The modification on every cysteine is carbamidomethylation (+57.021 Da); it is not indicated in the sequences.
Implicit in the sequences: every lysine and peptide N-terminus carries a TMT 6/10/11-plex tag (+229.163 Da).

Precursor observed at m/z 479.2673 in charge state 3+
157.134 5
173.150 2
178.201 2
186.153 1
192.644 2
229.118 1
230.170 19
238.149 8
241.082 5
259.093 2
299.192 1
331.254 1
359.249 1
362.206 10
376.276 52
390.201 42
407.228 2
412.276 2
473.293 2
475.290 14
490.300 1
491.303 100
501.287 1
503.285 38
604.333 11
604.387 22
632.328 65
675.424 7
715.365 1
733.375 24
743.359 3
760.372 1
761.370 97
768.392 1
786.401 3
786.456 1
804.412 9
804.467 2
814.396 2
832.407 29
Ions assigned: 376.276 = y1 +K, 491.303 = y2 +D, 604.387 = y3 +I, 675.424 = y4 +A, 804.467 = y5 +E, 390.201 = b1 +C, 503.285 = b2 +I, 632.328 = b3 +E, 761.370 = b4 +E, 832.407 = b5 +A, 359.249 = y1-NH3, 473.293 = y2-H2O, 786.456 = y5-H2O, 743.359 = b4-H2O, 814.396 = b5-H2O, 362.206 = a1, 475.290 = a2, 604.333 = a3, 733.375 = a4, 804.412 = a5, 229.118 = int. ID, 241.082 = int. EE-H2O, 259.093 = int. EE, 230.170 = whole tag
Matches:
#1 CIEEAIDK, 99%
PTMs: only the fixed ones | Error: +0.5 ppm | Explained intensity: 94% | Neutral mass: 1434.780 Da | Stretches of unproven order: none

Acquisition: Taxon: Mus musculus. Experimental condition: run type: fraction series; material: liver; genotype: Hlcs floxed; time: 24 h fasted; tmt mix: eGFP-injected control and iCre-injected Hlcs liver knockout; fraction: 16. Digestion was done with trypsin. Note that the data were acquired on Orbitrap Fusion Lumos with HCD fragmentation.